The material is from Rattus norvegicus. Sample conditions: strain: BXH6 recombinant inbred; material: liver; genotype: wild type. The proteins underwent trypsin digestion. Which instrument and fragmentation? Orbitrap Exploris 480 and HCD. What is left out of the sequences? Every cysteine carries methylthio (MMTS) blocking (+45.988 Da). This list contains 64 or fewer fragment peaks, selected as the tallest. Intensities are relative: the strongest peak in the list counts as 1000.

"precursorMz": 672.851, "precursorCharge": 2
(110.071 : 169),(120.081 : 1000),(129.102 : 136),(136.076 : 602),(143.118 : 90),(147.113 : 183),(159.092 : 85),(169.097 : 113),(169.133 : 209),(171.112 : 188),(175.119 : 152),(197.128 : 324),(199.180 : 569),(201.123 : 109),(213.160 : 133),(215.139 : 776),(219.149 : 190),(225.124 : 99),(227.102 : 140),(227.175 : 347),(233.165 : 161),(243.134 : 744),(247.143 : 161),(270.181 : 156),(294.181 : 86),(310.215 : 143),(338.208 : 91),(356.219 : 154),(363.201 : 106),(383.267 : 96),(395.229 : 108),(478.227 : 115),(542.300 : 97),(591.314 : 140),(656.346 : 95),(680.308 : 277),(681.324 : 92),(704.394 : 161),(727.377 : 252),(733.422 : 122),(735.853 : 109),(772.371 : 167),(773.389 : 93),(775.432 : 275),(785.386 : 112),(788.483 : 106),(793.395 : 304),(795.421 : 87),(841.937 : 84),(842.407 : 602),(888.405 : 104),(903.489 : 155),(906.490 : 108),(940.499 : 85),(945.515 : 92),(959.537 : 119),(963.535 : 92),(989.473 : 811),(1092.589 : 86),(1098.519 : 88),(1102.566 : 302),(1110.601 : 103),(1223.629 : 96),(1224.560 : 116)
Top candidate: ELIFDANFTFK (confidence 99%)
Mods: none
Elemental formula: C65H93N13O18
Cleavages seen: 9 of 10
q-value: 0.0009
Source protein: Arsenite methyltransferase (As3mt, Q8VHT6)
Peak annotations: 120.08 F immonium | 129.10 y1-H2O | 147.11 y1 | 199.18 int. LI-CO | 215.14 a2 | 225.12 b2-H2O | 227.18 int. LI | 243.13 b2 | 294.18 y2 | 338.21 b3-H2O | 356.22 b3 | 395.23 y3 | 542.30 y4 | 656.35 y5 | 727.38 y6 | 785.39 b7-H2O | 842.41 y7 | 989.47 y8 | 1102.57 y9